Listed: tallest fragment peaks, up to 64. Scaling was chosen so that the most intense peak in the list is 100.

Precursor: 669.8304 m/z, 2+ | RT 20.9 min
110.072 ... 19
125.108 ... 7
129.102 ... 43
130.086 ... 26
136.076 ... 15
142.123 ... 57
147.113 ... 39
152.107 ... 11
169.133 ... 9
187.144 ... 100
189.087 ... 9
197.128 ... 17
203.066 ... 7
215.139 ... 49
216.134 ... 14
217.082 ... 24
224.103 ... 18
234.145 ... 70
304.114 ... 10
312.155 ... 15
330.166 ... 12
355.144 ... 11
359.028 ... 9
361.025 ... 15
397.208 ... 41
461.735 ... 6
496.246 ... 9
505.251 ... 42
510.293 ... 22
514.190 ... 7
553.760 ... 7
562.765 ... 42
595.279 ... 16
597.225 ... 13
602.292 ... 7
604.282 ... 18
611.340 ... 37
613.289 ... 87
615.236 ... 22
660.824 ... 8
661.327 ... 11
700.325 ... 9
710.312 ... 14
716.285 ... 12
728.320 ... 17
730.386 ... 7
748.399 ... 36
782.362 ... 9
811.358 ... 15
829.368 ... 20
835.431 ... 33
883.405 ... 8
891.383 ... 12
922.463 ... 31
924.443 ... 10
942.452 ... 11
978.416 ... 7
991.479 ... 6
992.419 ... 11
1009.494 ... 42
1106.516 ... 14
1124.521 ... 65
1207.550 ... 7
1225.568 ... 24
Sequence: ITDSSSHTLYSK
Confidence: 99%
Chemical formula: C57H91N15O22 | Monoisotopic mass: 1337.6463 Da | Mass error: -0.0 ppm | Backbone bonds with an ion: 11 of 11 | Source protein: Transmembrane p24 trafficking protein 10 (TMED10, A0A671V0H8) | Protein's organism: Sparus aurata | Order not fixed by the main ion series: none
Matched peaks:
imm. H 110.072
y1-H2O 129.102
y1-NH3 130.086
imm. Y 136.076
y1 147.113
a2 187.144
int. TD-CO 189.087
b2-H2O 197.128
int. DS 203.066
b2 215.139
y2-H2O 216.134
int. TD 217.082
y2 234.145
int. TDS 304.114
b3-H2O 312.155
b3 330.166
y3 397.208
y8(2+) 461.735
y9-H2O(2+) 496.246
y9(2+) 505.251
y4 510.293
y10-H2O(2+) 553.760
y10(2+) 562.765
y11-H2O(2+) 604.282
y5 611.340
y11(2+) 613.289
p-H2O(2+) 660.824
p-H2O(2+) iso1 661.327
a7 700.325
b7-H2O 710.312
b7 728.320
y6-H2O 730.386
y6 748.399
b8-H2O 811.358
b8 829.368
y7 835.431
y8 922.463
b9-H2O 924.443
b9 942.452
y9-H2O 991.479
y9 1009.494
y10-H2O 1106.516
y10 1124.521
y11-H2O 1207.550
y11 1225.568

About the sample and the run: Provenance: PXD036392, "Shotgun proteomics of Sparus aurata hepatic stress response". The analysed material came from Sparus aurata. The sample: material: liver; trial: net handling; time: 45 days. Digestion protease: trypsin. What were the spectra measured on? Q Exactive.